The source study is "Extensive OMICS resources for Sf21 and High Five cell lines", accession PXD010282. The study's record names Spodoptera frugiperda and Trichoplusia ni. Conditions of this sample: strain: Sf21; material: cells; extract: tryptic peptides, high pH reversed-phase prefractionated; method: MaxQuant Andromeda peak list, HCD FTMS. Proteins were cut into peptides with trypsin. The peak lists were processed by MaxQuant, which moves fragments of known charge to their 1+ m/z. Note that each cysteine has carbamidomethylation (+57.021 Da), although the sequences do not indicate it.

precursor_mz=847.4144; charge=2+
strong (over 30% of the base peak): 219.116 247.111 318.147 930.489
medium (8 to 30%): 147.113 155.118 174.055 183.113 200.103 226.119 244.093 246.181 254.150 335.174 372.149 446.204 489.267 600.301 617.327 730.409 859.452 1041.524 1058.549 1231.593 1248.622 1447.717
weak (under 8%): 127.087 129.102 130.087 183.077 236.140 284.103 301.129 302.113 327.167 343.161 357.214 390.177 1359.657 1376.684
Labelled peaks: 147.113 [y1+] | 246.181 [y2+] | 489.267 [y4+] | 617.327 [y5+] | 730.409 [y6+] | 859.452 [y7+] | 930.489 [y8+] | 1058.549 [y9+] | 1248.622 [y10+] | 1376.684 [y11+] | 1447.717 [y12+] | 247.111 [b2+] | 318.147 [b3+] | 446.204 [b4+] | 129.102 [y1-H2O+] | 130.087 [y1-NH3+] | 357.214 [y3-H2O+] | 600.301 [y5-NH3+] | 1041.524 [y9-NH3+] | 1231.593 [y10-NH3+] | 1359.657 [y11-NH3+] | 183.113 [b2-CH4SO+] | 254.150 [b3-CH4SO+] | 219.116 [a2+] | 200.103 [int AQ] | 244.093 [int NE] | 343.161 [int NEV] | 372.149 [int QNE] | 390.177 [int AQW[+3.9949]]
Candidate: M[+15.9949]VAQW[+3.9949]QAELQNEVK
Confidence in the match: 90%
Other contenders: n/a
PTMs: oxidation on M1 and oxidation to kynurenine on W5; Formula: C72H116N20O25S; Precursor error: +0.1 ppm; Share of listed intensity explained: 85%; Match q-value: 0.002; Neutral mass: 1692.814 Da